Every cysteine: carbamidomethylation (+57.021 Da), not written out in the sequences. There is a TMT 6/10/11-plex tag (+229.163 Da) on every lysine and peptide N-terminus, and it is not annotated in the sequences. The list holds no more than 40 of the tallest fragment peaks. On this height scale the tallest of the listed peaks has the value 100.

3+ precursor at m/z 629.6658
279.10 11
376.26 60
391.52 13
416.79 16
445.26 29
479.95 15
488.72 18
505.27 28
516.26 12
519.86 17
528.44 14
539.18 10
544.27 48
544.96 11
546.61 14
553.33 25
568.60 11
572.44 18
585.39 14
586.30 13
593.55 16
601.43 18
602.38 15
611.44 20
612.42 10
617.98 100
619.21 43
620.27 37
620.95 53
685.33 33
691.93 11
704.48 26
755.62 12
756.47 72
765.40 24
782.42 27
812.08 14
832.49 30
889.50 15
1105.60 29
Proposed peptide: DNILFGSEYNEK, probability 0.99
PTMs: only the fixed ones; Elemental formula: C79[13C]8H133N17[15N]2O27; Calculated mass: 1885.9827 Da; Backbone bonds with an ion: 8 of 11; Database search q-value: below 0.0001; Neutral mass: 1885.976 Da
Annotation:
* 376.26 = y(1)
* 505.27 = y(2)
* 782.42 = y(4)
* 528.44 = y(7)++
* 572.44 = b(3)
* 685.33 = b(4)
* 832.49 = b(5)
* 416.79 = b(5)++
* 889.50 = b(6)
* 445.26 = b(6)++
* 488.72 = b(7)++
* 1105.60 = b(8)
* 553.33 = b(8)++
* 691.93 = b(10)++
* 756.47 = b(11)++
* 765.40 = y(4)-NH3
* 479.95 = b(7)-H2O++
* 544.27 = a(3) or b(8)-H2O++

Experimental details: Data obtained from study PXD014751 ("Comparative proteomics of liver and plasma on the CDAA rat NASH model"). The sample material stems from Rattus norvegicus. Experimental condition: strain: Han Wistar (RjHan:WI); time: 12 weeks on diet; diet: CDAA and CSAA animals mixed in one TMT plex. Proteins were subjected to digestion with trypsin. Measured on Orbitrap Fusion Lumos (CID). Fragment m/z values are accurate only to about 0.5.